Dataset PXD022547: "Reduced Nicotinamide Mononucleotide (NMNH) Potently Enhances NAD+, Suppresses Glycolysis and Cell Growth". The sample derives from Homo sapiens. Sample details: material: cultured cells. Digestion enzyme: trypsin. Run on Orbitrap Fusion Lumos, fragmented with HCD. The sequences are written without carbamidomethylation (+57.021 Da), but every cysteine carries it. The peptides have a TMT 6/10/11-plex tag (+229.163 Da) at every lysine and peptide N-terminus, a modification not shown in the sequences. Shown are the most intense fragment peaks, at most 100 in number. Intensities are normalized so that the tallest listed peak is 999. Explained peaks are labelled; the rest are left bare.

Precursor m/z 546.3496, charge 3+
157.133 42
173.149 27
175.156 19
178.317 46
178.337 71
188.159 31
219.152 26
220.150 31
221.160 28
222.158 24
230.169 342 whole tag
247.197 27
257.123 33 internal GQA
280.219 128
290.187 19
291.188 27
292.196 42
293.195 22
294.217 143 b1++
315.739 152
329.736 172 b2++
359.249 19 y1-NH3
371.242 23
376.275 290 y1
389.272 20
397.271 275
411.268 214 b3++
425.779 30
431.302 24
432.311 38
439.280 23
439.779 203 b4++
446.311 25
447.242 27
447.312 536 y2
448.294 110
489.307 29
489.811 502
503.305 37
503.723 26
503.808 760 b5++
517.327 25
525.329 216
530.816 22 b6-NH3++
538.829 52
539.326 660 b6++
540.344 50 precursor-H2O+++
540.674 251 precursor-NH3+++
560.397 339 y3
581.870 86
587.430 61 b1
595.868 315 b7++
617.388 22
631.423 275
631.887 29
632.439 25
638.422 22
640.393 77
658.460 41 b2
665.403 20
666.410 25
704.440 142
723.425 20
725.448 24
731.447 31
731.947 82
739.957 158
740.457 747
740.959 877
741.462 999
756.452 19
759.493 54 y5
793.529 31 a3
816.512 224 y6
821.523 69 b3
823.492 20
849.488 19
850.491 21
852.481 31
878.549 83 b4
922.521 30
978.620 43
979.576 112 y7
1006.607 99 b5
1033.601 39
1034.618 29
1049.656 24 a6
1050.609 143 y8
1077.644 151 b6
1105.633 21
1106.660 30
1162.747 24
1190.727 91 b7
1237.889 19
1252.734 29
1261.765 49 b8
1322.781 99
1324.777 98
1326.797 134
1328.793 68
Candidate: KAYGQALAK (high, 99%)
Modified residues: only the fixed ones
Elemental formula: C67[13C]12H132N15[15N]3O18
Theoretical neutral mass: 1636.0281 Da
Mass error: -0.7 ppm
Matched intensity: 46%
Bond coverage: 8 of 8
Protein: Transketolase (TKT, P29401)
Stretches of unproven order: none